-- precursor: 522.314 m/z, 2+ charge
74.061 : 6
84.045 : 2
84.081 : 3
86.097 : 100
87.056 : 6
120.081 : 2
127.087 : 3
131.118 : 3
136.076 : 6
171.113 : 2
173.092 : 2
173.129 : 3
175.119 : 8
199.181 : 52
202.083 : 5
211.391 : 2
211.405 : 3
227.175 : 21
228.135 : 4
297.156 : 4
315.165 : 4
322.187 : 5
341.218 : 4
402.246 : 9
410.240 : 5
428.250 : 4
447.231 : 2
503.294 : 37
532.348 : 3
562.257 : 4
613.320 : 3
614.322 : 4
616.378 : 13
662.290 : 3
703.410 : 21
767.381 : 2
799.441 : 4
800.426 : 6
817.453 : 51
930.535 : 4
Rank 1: LLNSITGAVR
Confidence in the match: confident, 99%
Matched intensity: 87%; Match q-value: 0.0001; Precursor neutral mass: 1042.613 Da
Fragment assignments: 74.061 imm. T; 86.097 imm. L/I; 87.056 imm. N; 171.113 int(AV); 175.119 y1; 199.181 a2; 202.083 int(NS); 227.175 b2; 228.135 int(LN); 297.156 int(LNS-H2O); 315.165 int(LNS); 341.218 b3; 402.246 y4; 410.240 b4-H2O; 428.250 b4; 503.294 y5; 616.378 y6; 703.410 y7; 799.441 y8-H2O; 800.426 y8-NH3; 817.453 y8; 930.535 y9

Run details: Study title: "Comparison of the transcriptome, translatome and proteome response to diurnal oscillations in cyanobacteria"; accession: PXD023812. Sample species: Synechocystis sp. PCC 6803 substr. GT-I. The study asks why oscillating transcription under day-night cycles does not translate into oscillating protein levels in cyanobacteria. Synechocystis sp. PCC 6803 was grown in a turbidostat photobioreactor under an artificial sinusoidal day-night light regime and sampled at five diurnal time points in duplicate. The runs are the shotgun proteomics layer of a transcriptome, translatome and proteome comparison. Digestion enzyme: trypsin. Peptides were fragmented with HCD and the spectra were recorded on Q Exactive HF.